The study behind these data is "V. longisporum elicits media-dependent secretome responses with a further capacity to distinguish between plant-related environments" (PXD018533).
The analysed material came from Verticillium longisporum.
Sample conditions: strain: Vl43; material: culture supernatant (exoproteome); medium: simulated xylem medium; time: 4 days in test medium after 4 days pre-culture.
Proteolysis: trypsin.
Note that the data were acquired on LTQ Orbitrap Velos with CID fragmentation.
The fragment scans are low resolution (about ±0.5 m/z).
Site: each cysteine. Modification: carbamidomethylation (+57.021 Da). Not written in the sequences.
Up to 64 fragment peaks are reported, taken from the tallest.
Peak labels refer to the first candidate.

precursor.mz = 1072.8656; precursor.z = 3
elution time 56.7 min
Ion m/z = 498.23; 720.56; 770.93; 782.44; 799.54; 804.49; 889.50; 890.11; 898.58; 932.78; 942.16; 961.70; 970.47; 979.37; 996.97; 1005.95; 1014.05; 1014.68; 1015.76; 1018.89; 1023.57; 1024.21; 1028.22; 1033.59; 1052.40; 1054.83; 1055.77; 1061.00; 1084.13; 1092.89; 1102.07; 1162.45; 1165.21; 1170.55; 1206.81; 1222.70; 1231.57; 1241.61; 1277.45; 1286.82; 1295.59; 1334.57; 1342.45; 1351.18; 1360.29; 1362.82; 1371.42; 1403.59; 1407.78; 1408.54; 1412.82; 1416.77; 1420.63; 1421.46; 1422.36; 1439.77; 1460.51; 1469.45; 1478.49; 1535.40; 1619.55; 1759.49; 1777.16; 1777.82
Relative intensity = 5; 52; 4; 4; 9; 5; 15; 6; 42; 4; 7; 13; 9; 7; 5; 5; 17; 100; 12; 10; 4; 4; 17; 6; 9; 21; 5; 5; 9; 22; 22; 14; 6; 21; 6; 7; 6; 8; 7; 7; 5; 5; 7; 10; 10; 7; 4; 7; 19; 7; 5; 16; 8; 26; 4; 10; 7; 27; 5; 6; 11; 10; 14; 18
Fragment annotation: 804.49 y7, 1014.68 y9 +PI, 1170.55 y11 +GV, 1241.61 y12 +A, 1439.77 y14 +PT, 720.56 y14++, 770.93 y15++ +T, 799.54 y16++ +G, 898.58 y18++ +PT, 942.16 y19++ +S, 970.47 y20++ +G, 1028.22 y21++ +N[Deamidated], 1231.57 y24++ +DYE, 1295.59 y25++ +Q, 1360.29 y26++ +E, 1416.77 y27++ +I, 498.23 b5, 1033.59 b9, 1162.45 b10 +E, 1277.45 b11 +N[Deamidated], 1334.57 b12 +G, 1421.46 b13 +S, 1619.55 b15 +PT, 1777.82 b17 +GT, 1052.40 b21++, 1102.07 b22++ +V, 961.70 y20-H2O++, 1018.89 y21-H2O++, 1165.21 y23-H2O++, 1222.70 y24-H2O++, 1351.18 y26-H2O++, 1407.78 y27-H2O++, 1403.59 b13-H2O, 979.37 b19-H2O++, 1362.82 b27-H2O++, 889.50 b17++ or y18-H2O++, 1092.89 y22++ or b22-H2O++, 1015.76 y9 isotope
Call: N[Deamidated]GIVIEQDYEN[Deamidated]GSPTGTPTAGVPITDLTINK - 0.95
Modified residues: deamidation on N1 and deamidation on N11
Precursor error: +0.9 ppm
Explained intensity: 74%
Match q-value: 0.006
Order not fixed by the main ion series: N1-V4, D8-Y9, P14-T15, P18-T19, P23-I24, T25-K31